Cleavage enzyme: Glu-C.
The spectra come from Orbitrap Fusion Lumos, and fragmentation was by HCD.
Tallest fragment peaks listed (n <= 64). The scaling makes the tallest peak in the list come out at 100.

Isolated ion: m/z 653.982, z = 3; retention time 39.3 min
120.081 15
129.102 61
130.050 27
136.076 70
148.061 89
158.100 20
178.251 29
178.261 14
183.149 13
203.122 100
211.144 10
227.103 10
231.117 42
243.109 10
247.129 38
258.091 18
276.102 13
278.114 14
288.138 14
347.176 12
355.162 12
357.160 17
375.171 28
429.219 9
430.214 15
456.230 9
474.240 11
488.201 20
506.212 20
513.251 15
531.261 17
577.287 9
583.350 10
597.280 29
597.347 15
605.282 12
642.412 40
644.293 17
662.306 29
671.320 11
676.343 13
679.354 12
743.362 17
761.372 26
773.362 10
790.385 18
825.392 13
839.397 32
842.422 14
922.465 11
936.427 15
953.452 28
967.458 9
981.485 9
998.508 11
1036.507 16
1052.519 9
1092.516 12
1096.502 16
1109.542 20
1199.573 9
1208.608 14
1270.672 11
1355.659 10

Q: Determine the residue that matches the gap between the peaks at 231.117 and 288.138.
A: The spacing of 57.021 matches glycine (G), whose residue mass is 57.021.

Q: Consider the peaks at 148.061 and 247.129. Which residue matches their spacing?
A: Gap of 99.068 observed, consistent with residue mass 99.068 for valine (V).

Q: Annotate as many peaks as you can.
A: [(148.061, "y1 +E"), (247.129, "y2 +V"), (922.465, "y8"), (1036.507, "y9 +N"), (1199.573, "y10 +Y"), (1355.659, "y12 +GV"), (231.117, "b2 +MV"), (288.138, "b3 +G"), (375.171, "b4 +S"), (506.212, "b5 +M"), (605.282, "b6 +V"), (662.306, "b7 +G"), (761.372, "b8 +V"), (130.050, "y1-H2O"), (357.160, "b4-H2O"), (488.201, "b5-H2O"), (644.293, "b7-H2O"), (743.362, "b8-H2O"), (203.122, "a2"), (347.176, "a4"), (577.287, "a6"), (243.109, "internal NQ"), (258.091, "internal GSM-H2O"), (276.102, "internal GSM"), (278.114, "internal YN"), (120.081, "imm. F"), (136.076, "imm. Y")]

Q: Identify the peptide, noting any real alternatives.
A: MVGSMVGVYNGKTFNQVE - almost certain

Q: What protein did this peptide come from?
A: Small ribosomal subunit protein uS19 (RPS15, P62841), residues 89 to 106.

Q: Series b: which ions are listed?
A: b2, b3, b4, b5, b6, b7 and b8.

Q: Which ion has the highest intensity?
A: m/z 203.122, ion a2, the first 2 residues (MV), charge 1+, minus CO.